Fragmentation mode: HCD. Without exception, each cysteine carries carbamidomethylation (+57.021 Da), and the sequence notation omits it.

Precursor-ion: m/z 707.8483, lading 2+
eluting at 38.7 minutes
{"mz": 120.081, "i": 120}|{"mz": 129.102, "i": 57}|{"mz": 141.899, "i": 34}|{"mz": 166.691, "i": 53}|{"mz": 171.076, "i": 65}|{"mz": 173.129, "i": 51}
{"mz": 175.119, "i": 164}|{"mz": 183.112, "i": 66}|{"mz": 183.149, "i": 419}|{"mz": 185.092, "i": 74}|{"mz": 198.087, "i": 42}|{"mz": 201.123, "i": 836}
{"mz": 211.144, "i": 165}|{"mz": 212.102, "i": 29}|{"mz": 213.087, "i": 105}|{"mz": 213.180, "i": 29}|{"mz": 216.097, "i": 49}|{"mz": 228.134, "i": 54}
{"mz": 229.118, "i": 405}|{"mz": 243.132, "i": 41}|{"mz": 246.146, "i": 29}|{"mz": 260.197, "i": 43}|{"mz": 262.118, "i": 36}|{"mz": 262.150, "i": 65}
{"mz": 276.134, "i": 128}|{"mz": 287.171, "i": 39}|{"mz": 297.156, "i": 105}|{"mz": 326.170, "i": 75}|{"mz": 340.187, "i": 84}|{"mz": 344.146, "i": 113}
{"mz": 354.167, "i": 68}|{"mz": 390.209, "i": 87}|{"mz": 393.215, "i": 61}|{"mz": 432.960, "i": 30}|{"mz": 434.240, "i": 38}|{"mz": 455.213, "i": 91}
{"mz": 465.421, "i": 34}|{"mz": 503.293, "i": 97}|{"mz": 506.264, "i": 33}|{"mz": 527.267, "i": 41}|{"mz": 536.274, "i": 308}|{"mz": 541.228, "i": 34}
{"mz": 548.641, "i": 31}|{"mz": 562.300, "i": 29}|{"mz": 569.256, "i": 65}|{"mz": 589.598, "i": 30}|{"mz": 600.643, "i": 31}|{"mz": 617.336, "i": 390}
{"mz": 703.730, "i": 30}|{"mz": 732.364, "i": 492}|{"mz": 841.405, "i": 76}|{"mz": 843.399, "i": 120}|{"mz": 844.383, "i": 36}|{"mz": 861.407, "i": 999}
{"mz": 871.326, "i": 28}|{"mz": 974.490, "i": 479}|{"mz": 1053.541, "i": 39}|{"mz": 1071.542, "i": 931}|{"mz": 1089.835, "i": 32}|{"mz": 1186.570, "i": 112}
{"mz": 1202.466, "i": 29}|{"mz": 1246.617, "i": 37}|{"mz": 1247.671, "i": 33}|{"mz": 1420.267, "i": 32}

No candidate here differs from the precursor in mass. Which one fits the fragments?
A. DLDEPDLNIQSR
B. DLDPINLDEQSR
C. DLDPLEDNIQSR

Option C.

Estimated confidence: 99%
Peak labels:
861.41 → y7
1071.54 → y9
201.12 → a2
732.36 → y6
974.49 → y8
183.15 → int(PL-28)
229.12 → b2
617.34 → y5
536.27 → y9(2+)
211.14 → int(PL)
175.12 → y1
843.40 → y7-18
344.15 → b3
1186.57 → y10
213.09 → int(DP)
503.29 → y4
455.21 → int(DPLE)
390.21 → y3
340.19 → int(PLE)
326.17 → int(LDP)
185.09 → int(DP-28)
262.15 → y2
569.26 → int(PLEDN)
228.13 → int(NI)
216.10 → int(QS)
198.09 → int(QS-18)
527.27 → y9-18(2+)
243.13 → int(LE)
1053.54 → y9-18
844.38 → y7-17